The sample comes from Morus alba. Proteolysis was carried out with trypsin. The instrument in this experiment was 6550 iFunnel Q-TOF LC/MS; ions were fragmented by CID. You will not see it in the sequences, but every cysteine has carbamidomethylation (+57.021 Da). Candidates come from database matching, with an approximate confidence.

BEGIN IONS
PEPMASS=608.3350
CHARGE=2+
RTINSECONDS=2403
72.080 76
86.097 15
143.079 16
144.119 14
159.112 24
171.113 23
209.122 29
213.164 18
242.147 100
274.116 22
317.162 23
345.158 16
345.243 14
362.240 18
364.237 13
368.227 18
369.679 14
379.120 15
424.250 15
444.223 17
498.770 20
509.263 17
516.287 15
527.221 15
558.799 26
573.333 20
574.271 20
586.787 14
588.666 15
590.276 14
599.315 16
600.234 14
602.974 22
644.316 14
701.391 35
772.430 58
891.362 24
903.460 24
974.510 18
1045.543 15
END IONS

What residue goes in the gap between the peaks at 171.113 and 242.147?
It works out to 71.034, which fits alanine (A) (residue mass 71.037).

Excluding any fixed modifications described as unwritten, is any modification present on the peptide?
Nope.

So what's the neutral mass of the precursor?
Multiplying (m/z − 1.00728) by 2 gives a neutral mass of 1214.655 Da.

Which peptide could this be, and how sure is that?
VAAAMAQVEAVR
Match confidence: 90%

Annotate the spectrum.
72.080 → immonium V
171.113 → b_2
242.147 → b_3
345.158 → int AAAM
444.223 → b_5
558.799 → y_11++
573.333 → y_5
599.315 → parent-H2O++
701.391 → y_6
772.430 → y_7
903.460 → y_8
974.510 → y_9
1045.543 → y_10

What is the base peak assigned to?
You are looking at b_3 at m/z 242.147, which corresponds to the first 3 residues (VAA), charge 1+.

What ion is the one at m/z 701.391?
Identity of m/z 701.391: y_6 - the last 6 residues (QVEAVR), charge 1+.

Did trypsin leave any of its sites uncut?
No, none.